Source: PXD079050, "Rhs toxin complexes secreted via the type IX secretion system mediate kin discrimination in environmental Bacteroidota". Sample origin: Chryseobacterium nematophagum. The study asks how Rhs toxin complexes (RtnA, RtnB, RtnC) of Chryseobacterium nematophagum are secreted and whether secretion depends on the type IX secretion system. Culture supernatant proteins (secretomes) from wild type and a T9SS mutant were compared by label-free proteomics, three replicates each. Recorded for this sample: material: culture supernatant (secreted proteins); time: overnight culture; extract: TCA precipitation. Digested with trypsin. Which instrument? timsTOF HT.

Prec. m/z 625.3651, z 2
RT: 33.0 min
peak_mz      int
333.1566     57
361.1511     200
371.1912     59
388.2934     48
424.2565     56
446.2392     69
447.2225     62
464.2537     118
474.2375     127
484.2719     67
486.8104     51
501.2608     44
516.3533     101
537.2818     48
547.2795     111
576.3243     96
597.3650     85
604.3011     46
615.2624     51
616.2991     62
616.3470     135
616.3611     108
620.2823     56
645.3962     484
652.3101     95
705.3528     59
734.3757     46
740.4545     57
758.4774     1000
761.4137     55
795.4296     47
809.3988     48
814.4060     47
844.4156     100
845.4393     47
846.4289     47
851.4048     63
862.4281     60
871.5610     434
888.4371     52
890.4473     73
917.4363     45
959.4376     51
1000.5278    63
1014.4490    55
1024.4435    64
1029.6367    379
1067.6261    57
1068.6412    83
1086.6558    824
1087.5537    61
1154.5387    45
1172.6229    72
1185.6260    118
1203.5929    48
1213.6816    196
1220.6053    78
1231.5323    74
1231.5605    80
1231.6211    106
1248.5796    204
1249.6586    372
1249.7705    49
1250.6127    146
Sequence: YGGTILEQLKK (prob. 99%)
Molecular formula: C57H96N14O17; Theoretical neutral mass: 1248.7078 Da; Precursor error: +6.3 ppm; Matched intensity: 52%; Bonds covered: 8 of 10; Protein match: Valine--tRNA ligase (valS, A0A3M7L923); Location: 121-131; Residues the ladder does not order: L9-K11
What each peak is:
361.1511  b4-18
371.1912  internal LEQ
388.2934  y3
474.2375  b5-18
486.8104  y8^2+
516.3533  y4
616.3611  precursor-18^2+
645.3962  y5
734.3757  b7
758.4774  y6
844.4156  b8-18
862.4281  b8
871.5610  y7
1029.6367  y9
1068.6412  y10-18
1086.6558  y10